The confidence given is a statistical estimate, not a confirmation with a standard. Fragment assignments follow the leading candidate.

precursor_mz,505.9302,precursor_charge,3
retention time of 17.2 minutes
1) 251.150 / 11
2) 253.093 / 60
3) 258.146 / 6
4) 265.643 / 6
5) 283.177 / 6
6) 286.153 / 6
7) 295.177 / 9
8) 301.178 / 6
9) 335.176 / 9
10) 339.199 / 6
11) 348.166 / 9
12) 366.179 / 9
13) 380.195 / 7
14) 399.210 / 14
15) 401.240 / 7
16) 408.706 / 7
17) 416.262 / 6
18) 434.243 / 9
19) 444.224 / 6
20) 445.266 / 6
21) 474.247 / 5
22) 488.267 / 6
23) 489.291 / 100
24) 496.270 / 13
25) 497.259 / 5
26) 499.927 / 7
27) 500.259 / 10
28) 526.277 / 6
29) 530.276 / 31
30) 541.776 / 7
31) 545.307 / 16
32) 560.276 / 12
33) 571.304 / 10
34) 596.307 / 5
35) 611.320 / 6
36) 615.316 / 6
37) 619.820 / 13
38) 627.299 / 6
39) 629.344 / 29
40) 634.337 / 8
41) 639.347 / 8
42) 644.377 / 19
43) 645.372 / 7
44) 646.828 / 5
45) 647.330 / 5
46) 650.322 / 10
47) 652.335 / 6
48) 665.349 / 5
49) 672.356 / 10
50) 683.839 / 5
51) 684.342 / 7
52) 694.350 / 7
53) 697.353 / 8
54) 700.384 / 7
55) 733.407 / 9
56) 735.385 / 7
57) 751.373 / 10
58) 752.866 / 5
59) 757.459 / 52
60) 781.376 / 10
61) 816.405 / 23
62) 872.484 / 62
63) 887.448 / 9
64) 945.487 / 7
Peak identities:
335.176,y3
434.243,y4
571.304,y5
286.153,y5²⁺
672.356,y6
380.195,y7²⁺
816.405,y8
408.706,y8²⁺
887.448,y9
444.224,y9²⁺
401.240,b3
530.276,b4
265.643,b4²⁺
629.344,b5
700.384,b6
945.487,b9
541.776,b10²⁺
619.820,b12²⁺
499.927,parent-H2O³⁺
500.259,parent-NH3³⁺
Putative peptide: MRIEVAGSTHVGMK - 0.99
Monoisotopic mass: 1514.7698 Da; Matched intensity: 27%; Backbone bonds with an ion: 10 of 13; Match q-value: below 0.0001; Precursor neutral mass: 1514.769 Da; Residues whose order the peaks leave open: M1-I3, M13-K14
Likely interfering peptide: HDLVEQLR/2 at m/z 505.28, with b2 253.093, b3 366.179, y3 416.262, y4 545.307, y5 644.377, y6 757.459, y7 872.484

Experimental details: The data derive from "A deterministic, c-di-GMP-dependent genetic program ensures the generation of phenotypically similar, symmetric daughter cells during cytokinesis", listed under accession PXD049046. The sample comes from Myxococcus xanthus. The sample: material: cells; treatment: biotin 100 µM and cephalexin 35 µg/ml; time: 4 h; medium: 1% CTT liquid medium; extract: streptavidin enrichment of biotinylated proteins, on-bead tryptic digest. Peptides were generated by digestion with trypsin. Fragmentation by HCD; spectra measured on Orbitrap Exploris 480.